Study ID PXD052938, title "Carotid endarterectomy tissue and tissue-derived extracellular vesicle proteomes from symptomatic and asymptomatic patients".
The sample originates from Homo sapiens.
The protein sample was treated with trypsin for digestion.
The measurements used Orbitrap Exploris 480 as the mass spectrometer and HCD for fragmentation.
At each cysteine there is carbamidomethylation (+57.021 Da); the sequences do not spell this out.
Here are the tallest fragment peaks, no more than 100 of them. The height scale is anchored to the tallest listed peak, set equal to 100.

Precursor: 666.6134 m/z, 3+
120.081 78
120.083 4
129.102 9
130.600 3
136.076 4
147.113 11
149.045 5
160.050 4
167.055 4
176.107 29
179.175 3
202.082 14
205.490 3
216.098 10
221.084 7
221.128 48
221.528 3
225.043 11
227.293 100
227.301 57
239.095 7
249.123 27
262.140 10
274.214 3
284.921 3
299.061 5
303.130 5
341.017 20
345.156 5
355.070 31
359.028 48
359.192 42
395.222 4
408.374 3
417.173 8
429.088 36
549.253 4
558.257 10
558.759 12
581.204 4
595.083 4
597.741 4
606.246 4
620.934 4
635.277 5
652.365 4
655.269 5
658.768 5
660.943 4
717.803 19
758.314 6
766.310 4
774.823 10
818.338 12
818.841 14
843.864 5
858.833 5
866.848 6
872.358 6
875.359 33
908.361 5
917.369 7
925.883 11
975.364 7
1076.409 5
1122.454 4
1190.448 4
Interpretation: FTNSNTPNSYNHM(+15.99)DPDK
Confidence: 99%
Modifications: oxidation on M13
Chemical formula: C83H120N24O32S
Precursor mass error: -1.9 ppm
Intensity explained: 43%
Backbone bonds with an ion: 11 of 16
Protein's organism: Homo sapiens
Order not fixed by the main ion series: T6-N8, S9-Y10, H12-D14
Marked peaks: 147.113 y(1) | 262.140 y(2) | 359.192 y(3) | 758.314 y(6) | 872.358 y(7) | 1122.454 y(9) | 717.803 y(12)(2+) | 774.823 y(13)(2+) | 818.338 y(14)(2+) | 875.359 y(15)(2+) | 925.883 y(16)(2+) | 249.123 b(2) | 129.102 y(1)-18 | 658.768 y(11)-17(2+) | 766.310 y(13)-17(2+) | 866.848 y(15)-17(2+) | 345.156 b(3)-18 | 221.128 a(2) | 660.943 p-17(3+) | 303.130 internal TNS | 417.173 internal TNSN | 120.081 imm F | 136.076 imm Y | 818.841 y(14)(2+) isotope